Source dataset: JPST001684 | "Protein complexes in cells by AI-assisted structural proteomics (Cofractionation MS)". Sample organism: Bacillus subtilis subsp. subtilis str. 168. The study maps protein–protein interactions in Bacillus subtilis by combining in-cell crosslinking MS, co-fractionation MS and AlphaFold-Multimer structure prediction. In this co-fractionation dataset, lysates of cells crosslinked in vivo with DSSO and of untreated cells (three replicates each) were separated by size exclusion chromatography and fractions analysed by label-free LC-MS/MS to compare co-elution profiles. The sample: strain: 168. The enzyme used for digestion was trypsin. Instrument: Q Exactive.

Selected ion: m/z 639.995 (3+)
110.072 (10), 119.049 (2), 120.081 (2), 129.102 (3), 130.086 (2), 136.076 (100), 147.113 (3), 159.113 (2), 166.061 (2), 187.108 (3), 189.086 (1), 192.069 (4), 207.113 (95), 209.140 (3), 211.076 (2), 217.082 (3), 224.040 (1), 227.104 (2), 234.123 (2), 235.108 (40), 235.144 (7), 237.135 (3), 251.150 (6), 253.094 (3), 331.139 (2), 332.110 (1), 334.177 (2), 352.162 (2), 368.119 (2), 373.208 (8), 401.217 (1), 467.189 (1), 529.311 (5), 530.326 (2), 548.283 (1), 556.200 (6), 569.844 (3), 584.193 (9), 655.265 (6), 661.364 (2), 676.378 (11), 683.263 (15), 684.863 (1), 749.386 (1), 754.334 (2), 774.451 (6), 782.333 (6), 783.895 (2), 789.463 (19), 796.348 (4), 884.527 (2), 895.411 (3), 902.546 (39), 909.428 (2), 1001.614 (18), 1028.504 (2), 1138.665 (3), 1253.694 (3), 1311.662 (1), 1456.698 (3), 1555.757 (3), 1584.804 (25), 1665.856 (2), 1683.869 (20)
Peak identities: 147.11 y1, 373.21 y3, 187.11 y3(2+), 529.31 y4, 676.38 y5, 789.46 y6, 902.55 y7, 1001.61 y8, 1138.67 y9, 569.84 y9(2+), 1253.69 y10, 684.86 y11(2+), 749.39 y12(2+), 1584.80 y13, 1683.87 y14, 235.11 b2, 334.18 b3, 129.10 y1-H2O, 130.09 y1-NH3, 783.90 y13-H2O(2+), 1665.86 y14-H2O, 207.11 a2, 189.09 int. SE-CO, 209.14 int. HV-CO, 217.08 int. SE, 227.10 int. PE, 237.14 int. HV, 253.09 int. DH, 332.11 int. SED, 352.16 int. DHV, 368.12 int. DDH, 467.19 int. DDHV, 110.07 Imm-H, 120.08 Imm-F, 136.08 Imm-Y
Match: AYVSEDDHVLLFRPEK
Estimated probability: 0.99
Mods: none
Backbone bonds with an ion: 13 of 15
Source protein: Branched-chain-amino-acid aminotransferase 2 (ilvK, P39576)
Organism: Bacillus subtilis